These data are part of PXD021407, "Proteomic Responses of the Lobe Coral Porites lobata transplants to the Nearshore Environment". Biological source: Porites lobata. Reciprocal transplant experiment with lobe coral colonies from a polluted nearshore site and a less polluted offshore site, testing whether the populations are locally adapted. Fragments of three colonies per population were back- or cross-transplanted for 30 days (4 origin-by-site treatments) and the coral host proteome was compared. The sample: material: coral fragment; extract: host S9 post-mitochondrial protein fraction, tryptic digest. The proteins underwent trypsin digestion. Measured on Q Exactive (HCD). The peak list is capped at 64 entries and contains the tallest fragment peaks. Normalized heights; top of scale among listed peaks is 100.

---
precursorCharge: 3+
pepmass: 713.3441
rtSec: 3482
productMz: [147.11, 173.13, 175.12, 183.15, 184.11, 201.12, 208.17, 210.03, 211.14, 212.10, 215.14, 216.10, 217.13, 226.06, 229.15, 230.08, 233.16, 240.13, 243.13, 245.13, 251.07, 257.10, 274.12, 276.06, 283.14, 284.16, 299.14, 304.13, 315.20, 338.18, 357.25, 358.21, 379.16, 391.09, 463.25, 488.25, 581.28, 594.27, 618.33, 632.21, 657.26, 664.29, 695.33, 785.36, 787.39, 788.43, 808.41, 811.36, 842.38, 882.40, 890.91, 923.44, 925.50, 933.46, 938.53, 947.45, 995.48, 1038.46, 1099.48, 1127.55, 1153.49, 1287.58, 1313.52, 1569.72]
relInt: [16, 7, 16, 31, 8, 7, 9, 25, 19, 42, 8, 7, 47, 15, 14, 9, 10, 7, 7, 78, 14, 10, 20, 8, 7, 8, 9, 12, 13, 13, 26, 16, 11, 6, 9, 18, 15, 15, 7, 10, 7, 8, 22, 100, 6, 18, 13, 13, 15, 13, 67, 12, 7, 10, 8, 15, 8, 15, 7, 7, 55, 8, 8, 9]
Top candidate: FPLPNPNAC[+57.0215]SDHGLTC[+57.0215]PLK
Probability correct: 99%
Could also be: nothing close
Calculated monoisotopic mass: 2137.0085 Da
Precursor error: +0.9 ppm
Cleavages seen: 11 of 18
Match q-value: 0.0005
Precursor neutral mass: 2137.010 Da
Cleavage: one end was not made by the enzyme
Annotated peaks:
y1 147.11
PL-CO internal 183.15
PN-CO internal 184.11
PL internal 211.14
PN internal 212.10
LT internal 215.14
a2 217.13
b2 245.13
PNA internal 283.14
y3 357.25
b3 358.21
y8^2 463.25
y16^3 594.27
y5 618.33
y14^2 785.36
y7 788.43
y15^2 842.38
y16^2 890.91
y17^2 947.45
y10 1127.55
y11 1287.58
y14 1569.72